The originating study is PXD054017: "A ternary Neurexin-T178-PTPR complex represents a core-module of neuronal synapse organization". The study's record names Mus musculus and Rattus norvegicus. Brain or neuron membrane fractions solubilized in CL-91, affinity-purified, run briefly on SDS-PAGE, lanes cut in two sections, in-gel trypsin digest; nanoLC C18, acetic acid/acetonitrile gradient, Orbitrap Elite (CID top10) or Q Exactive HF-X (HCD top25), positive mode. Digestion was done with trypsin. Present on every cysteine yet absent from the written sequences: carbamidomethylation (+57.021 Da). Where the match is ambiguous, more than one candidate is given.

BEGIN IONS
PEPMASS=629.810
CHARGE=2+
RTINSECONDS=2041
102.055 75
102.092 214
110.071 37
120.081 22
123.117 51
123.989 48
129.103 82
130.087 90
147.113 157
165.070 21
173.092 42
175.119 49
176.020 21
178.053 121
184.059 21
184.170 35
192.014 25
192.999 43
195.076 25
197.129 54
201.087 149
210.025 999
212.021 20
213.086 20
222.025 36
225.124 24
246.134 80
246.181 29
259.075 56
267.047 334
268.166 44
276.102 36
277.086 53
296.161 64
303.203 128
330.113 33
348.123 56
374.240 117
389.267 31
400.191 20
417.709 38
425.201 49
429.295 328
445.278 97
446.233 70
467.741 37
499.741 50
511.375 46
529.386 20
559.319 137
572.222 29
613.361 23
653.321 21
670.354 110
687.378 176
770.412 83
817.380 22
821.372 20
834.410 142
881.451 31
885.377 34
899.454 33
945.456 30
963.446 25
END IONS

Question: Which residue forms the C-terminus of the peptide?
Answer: That is lysine (K).

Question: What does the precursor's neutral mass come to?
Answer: 1257.605 Da. Working: subtract the proton mass 1.00728 from the m/z, then multiply by 2.

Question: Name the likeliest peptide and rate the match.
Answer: (-17.03)-QLAEM(+15.99)QNAAGVK
P(correct): 99%

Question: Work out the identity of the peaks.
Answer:
m/z 147.11: y1 +K
m/z 246.18: y2 +V
m/z 303.20: y3 +G
m/z 374.24: y4 +A
m/z 445.28: y5 +A
m/z 559.32: y6 +N
m/z 687.38: y7 +Q
m/z 834.41: y8 +M(+15.99)
m/z 417.71: y8^2
m/z 963.45: y9 +E
m/z 225.12: b2 +(-17.03)-QL
m/z 296.16: b3 +A
m/z 425.20: b4 +E
m/z 885.38: b8
m/z 129.10: y1-18
m/z 130.09: y1-17
m/z 670.35: y7-17
m/z 770.41: y8-64
m/z 817.38: y8-17
m/z 899.45: y9-64
m/z 945.46: y9-18
m/z 197.13: a2
m/z 268.17: a3
m/z 330.11: internal AEM(+15.99)-18
m/z 348.12: internal AEM(+15.99)
m/z 102.06: immonium E

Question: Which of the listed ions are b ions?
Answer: b2, b3, b4 and b8.

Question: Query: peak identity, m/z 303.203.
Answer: That peak, m/z 303.203, is y3: the last 3 residues (GVK), charge 1+.